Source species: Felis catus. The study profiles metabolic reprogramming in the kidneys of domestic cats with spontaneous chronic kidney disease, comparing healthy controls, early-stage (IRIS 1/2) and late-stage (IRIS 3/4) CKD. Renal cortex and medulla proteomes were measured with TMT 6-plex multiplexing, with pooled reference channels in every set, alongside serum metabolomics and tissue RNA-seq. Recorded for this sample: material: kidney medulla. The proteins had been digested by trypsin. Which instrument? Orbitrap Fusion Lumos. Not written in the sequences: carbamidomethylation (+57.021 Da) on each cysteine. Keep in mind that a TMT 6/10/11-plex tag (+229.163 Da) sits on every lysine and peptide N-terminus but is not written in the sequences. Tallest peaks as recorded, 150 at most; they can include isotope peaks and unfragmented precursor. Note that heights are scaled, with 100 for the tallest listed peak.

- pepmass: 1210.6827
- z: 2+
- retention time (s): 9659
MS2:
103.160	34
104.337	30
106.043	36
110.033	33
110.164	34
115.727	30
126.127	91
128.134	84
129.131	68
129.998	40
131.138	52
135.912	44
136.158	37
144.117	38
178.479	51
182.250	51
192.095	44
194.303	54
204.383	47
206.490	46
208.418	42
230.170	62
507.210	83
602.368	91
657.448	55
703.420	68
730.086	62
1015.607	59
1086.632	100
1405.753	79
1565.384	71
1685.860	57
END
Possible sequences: {"TGLTTLAQAVEAGYEVTVLVR": "60%"}
Observed mass: 2419.351 Da
Peaks accounted for:
m/z 126.127: reporter ion
m/z 128.134: reporter ion
m/z 129.131: reporter ion
m/z 131.138: reporter ion
m/z 230.170: whole tag
m/z 602.368: b4
m/z 703.420: b5
m/z 1015.607: b8
m/z 1086.632: b9
m/z 1405.753: y13